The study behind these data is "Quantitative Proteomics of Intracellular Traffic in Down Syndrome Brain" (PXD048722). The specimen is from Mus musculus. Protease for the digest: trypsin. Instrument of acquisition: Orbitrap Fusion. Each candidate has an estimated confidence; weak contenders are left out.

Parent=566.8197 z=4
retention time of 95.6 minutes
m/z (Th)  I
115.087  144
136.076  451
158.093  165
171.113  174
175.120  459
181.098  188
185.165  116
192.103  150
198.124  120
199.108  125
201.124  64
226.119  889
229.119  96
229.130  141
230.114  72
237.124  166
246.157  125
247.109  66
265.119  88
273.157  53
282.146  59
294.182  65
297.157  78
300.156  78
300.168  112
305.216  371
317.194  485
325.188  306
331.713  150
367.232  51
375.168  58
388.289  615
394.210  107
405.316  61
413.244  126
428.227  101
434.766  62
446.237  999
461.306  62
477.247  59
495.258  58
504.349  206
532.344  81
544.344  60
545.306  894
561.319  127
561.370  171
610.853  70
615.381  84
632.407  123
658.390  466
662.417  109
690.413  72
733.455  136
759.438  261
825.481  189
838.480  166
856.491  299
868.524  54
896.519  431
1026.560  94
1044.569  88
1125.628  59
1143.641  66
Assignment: YTQK(+304.21)APQVSTPTLVEAAR
ID confidence: confident, 99%
Mods: a TMTpro tag on K4
Precursor error: +0.0 ppm
Explained intensity: 84%
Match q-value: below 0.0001
Protein match: Albumin (Alb, P07724)
Organism: Mus musculus
Peaks accounted for: [(136.076, "imm(Y)"), (158.093, "y(1)-NH3"), (171.113, "int(TP-CO)"), (175.120, "y(1)"), (181.098, "int(TP-H2O)"), (198.124, "int(PQ-CO)"), (199.108, "int(TP)"), (201.124, "int(VE-CO)"), (226.119, "int(PQ)"), (229.119, "int(VE)"), (229.130, "y(2)-NH3"), (230.114, "int(TQ)"), (237.124, "a(2)"), (246.157, "y(2)"), (247.109, "b(2)-H2O"), (265.119, "b(2)"), (273.157, "y(5)^2"), (282.146, "int(TPT-H2O)"), (297.157, "int(APQ)"), (300.156, "int(TPT)"), (300.168, "y(3)-NH3"), (305.216, "tag ion"), (317.194, "y(3)"), (325.188, "int(PQV)"), (375.168, "b(3)-H2O"), (413.244, "b(4)^2"), (428.227, "y(4)-H2O"), (446.237, "y(4)"), (504.349, "int(K(+304.21)A)"), (545.306, "y(5)"), (561.319, "b(7)^2"), (561.370, "int(QK(+304.21))"), (610.853, "b(8)^2"), (632.407, "int(QK(+304.21)A)"), (658.390, "y(6)"), (662.417, "int(TQK(+304.21))"), (733.455, "int(TQK(+304.21)A)"), (759.438, "y(7)"), (825.481, "b(4)"), (838.480, "y(8)-H2O"), (856.491, "y(8)"), (868.524, "a(5)"), (896.519, "b(5)"), (1026.560, "y(10)-H2O"), (1044.569, "y(10)"), (1125.628, "y(11)-H2O"), (1143.641, "y(11)")]